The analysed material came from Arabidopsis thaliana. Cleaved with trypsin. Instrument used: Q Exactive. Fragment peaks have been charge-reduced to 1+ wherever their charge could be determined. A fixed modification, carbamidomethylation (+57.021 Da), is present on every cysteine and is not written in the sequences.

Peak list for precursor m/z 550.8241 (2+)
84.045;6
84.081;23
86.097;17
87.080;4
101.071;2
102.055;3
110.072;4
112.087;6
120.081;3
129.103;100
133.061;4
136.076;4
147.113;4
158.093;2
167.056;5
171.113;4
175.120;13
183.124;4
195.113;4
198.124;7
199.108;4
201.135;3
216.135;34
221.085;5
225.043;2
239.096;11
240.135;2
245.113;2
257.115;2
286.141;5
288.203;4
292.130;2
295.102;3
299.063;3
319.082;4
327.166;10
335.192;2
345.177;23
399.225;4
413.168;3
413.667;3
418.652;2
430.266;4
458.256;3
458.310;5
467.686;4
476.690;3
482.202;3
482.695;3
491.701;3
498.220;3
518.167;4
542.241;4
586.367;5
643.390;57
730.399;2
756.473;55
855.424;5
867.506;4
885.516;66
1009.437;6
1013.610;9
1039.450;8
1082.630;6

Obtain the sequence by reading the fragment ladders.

The neutral mass of the precursor (m/z 550.8241, 2+) is 1099.634 Da.

The y-ion series, read from the C-terminus, with a start of 19.018 (water plus a proton):
y1 175.120: +156.102 = R
y2 288.203: +113.083 = L/I
y4 458.310: +170.107 = perhaps A + V, or G + L/I (order unknown)
y5 586.367: +128.057 = Q
y6 643.390: +57.023 = G
y7 756.473: +113.083 = L/I
y8 885.516: +129.043 = E
y9 1013.610: +128.094 = K
Subtract the last y ion from the whole peptide (MH+): 87.03 = S

Start at 1.007 (a proton) and follow the b series from the N-terminus:
b2 216.135: +215.128 = perhaps K + S (order unknown)
b3 345.177: +129.042 = E
b4 458.256: +113.079 = L/I

Partial sequence: SKELGQ(170.107 Da)LR. Any L could be I.

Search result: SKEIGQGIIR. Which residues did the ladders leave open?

170.107: GI, 170.106 by calculation
Whole peptide: calculated 1099.635 Da, measured 1099.634.

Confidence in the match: very high, 99%
Annotation:
m/z 84.05: E-H2O immonium
m/z 84.08: K-NH3 immonium
m/z 86.10: L/I immonium
m/z 101.07: Q immonium
m/z 102.06: E immonium
m/z 112.09: R-NH3 immonium
m/z 158.09: y1-NH3
m/z 171.11: internal-IG
m/z 175.12: y1
m/z 198.12: b2-H2O
m/z 199.11: b2-NH3
m/z 216.14: b2
m/z 288.20: y2
m/z 327.17: b3-H2O
m/z 345.18: b3
m/z 430.27: a4
m/z 458.26: b4
m/z 458.31: y4
m/z 586.37: y5
m/z 643.39: y6
m/z 756.47: y7
m/z 867.51: y8-H2O
m/z 885.52: y8
m/z 1013.61: y9